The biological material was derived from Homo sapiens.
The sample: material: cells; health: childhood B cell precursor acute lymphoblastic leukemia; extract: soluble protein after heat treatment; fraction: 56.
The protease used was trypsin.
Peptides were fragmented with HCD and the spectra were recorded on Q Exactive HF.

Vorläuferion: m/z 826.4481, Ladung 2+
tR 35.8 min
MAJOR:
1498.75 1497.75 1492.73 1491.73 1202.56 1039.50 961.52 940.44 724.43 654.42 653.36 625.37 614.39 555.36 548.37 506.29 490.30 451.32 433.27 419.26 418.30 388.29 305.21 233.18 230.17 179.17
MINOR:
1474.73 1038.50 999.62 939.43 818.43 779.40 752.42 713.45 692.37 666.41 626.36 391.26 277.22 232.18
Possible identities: {"[TMTpro]-NSWSC[Carbamidomethyl]VYK[TMTpro]": 0.90}
Elemental formula: C62[13C]14H116N14[15N]4O20S; Calculated mass: 1650.8685 Da; Bond coverage: 7 of 7; Protein's organism: Homo sapiens; Measured neutral mass: 1650.882 Da
Fragment ions: [(451.32, "y1+ +K[TMTpro]"), (614.39, "y2+ +Y"), (713.45, "y3+ +V"), (419.26, "b1+ +[TMTpro]-N"), (506.29, "b2+ +S"), (692.37, "b3+ +W"), (779.40, "b4+ +S"), (939.43, "b5+ +C[Carbamidomethyl]"), (1038.50, "b6+ +V"), (391.26, "a1+"), (305.21, "tag ion")]